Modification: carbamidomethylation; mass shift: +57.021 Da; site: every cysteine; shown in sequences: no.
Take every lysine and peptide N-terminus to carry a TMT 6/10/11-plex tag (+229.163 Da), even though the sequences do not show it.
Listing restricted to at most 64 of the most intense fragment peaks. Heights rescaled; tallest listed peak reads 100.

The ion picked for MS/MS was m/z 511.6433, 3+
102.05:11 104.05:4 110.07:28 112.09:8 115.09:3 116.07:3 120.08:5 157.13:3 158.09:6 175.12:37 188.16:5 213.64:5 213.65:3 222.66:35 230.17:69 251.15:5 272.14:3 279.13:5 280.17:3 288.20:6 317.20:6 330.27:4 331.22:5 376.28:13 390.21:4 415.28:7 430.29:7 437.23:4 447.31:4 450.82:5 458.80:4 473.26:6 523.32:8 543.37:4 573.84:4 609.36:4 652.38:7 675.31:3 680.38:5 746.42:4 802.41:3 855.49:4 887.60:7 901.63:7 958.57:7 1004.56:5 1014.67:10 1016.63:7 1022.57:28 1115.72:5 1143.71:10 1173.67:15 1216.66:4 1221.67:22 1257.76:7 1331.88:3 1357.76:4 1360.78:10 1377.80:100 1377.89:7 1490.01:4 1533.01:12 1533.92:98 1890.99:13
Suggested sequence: SLLKNENTR
Confidence in the match: very likely, 90%
Other candidates: none
Modified residues: only the fixed ones
Precursor mass error: -0.5 ppm
Explained intensity: 25%
Backbone bonds with an ion: 8 of 8
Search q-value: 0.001
Precursor neutral mass: 1531.908 Da
Matched peaks:
102.05 11 immonium E
104.05 4 ?
110.07 28 ?
112.09 8 immonium R-NH3
115.09 3 ?
116.07 3 ?
120.08 5 ?
157.13 3 ?
158.09 6 y1-NH3
175.12 37 y1
188.16 5 ?
213.64 5 ?
213.65 3 ?
222.66 35 ?
230.17 69 whole tag
251.15 5 ?
272.14 3 ?
279.13 5 ?
280.17 3 ?
288.20 6 ?
317.20 6 b1
330.27 4 ?
331.22 5 ?
376.28 13 ?
390.21 4 y3
415.28 7 ?
430.29 7 b2
437.23 4 ?
447.31 4 ?
450.82 5 b4^2+
458.80 4 ?
473.26 6 ?
523.32 8 ?
543.37 4 b3
573.84 4 ?
609.36 4 ?
652.38 7 ?
675.31 3 ?
680.38 5 ?
746.42 4 ?
802.41 3 ?
855.49 4 ?
887.60 7 ?
901.63 7 ?
958.57 7 ?
1004.56 5 ?
1014.67 10 b5
1016.63 7 ?
1022.57 28 ?
1115.72 5 a6
1143.71 10 b6
1173.67 15 ?
1216.66 4 ?
1221.67 22 ?
1257.76 7 b7
1331.88 3 ?
1357.76 4 ?
1360.78 10 ?
1377.80 100 ?
1377.89 7 ?
1490.01 4 ?
1533.01 12 ?
1533.92 98 ?
1890.99 13 ?

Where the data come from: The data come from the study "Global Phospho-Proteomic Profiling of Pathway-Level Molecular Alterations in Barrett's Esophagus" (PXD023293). Sample: Homo sapiens. Sample details: material: esophageal biopsy; multiplexed: Barrett's esophagus, paired adjacent normal and non-Barrett's control biopsies. Proteins were subjected to digestion with trypsin. These spectra were measured on Q Exactive HF-X. Peaks come from MaxQuant's processed lists, in which most multiply charged fragments are given as 1+.